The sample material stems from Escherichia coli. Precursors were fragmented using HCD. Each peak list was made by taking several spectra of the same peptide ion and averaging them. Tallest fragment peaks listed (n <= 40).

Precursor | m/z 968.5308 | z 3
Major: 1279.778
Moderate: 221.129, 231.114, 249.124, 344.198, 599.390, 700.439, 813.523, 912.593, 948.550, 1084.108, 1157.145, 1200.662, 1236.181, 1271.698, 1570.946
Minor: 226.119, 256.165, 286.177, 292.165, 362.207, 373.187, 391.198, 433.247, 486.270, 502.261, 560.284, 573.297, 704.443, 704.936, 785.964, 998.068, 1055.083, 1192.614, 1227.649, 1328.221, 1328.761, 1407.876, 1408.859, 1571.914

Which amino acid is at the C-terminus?
Residue: arginine (R).

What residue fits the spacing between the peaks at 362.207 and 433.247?
The peaks are 71.040 apart, matching alanine (A) with residue mass 71.037.

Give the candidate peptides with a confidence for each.
  FTIAASFGNVHGV[Dioxidation]YKPGNVVLTPTILR | 0.99

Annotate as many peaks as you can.
m/z 599.390: y5
m/z 700.439: y6 +T
m/z 813.523: y7 +L
m/z 912.593: y8 +V
m/z 1279.778: y12
m/z 1407.876: y13 +K
m/z 704.443: y13++
m/z 1570.946: y14 +Y
m/z 948.550: y17++ +HGV[Dioxidation]
m/z 998.068: y18++ +V
m/z 1157.145: y21++ +FGN
m/z 1200.662: y22++ +S
m/z 1236.181: y23++ +A
m/z 1271.698: y24++ +A
m/z 249.124: b2 +FT
m/z 362.207: b3 +I
m/z 433.247: b4 +A
m/z 573.297: b11++
m/z 231.114: b2-H2O
m/z 344.198: b3-H2O
m/z 486.270: b5-H2O
m/z 221.129: a2
m/z 256.165: internal-IAA
m/z 286.177: internal-TIA
m/z 292.165: internal-YK
m/z 704.936: y13++ M+1
m/z 1408.859: y13 M+1

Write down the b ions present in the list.
b2, b3, b4 and b11.

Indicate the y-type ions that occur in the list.
y5, y6, y7, y8, y12, y13, y14, y17, y18, y21, y22, y23 and y24.

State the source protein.
Fructose-bisphosphate aldolase class 2 (fbaA, P0AB71), residues 217 to 243.